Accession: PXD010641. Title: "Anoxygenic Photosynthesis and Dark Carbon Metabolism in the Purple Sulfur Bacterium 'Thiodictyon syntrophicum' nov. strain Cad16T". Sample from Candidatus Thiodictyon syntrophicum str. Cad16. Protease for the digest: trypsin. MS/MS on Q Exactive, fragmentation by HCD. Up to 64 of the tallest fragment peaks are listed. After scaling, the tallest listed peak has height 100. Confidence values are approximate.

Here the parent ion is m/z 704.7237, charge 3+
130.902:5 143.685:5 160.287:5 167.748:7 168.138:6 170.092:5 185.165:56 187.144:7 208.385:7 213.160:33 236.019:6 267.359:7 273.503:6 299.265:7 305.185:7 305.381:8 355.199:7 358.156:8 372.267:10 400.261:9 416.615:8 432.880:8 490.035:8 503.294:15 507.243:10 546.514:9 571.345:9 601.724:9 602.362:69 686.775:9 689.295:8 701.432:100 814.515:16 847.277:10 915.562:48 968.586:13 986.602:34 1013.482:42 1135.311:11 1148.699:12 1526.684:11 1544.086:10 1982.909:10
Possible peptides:
- IVAEDVEGEALATLVVNTIR: 90%
PTMs: none
Theoretical neutral mass: 2111.1474 Da
Mass error: +0.9 ppm
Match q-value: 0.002
Protein match: Chaperonin GroEL (groEL, A0A2K8U353)
Location: 249-268
Species: Candidatus Thiodictyon
Peptide ends: one end was not made by the enzyme
Order not fixed by the main ion series: I1-V2, A3-A10, N17-R20
Assignments: {"a2": 185.17, "b2": 213.16, "y4": 503.29, "y5": 602.36, "y6": 701.43, "y7": 814.52, "y8": 915.56, "y9-18": 968.59, "y9": 986.60, "b10": 1013.48}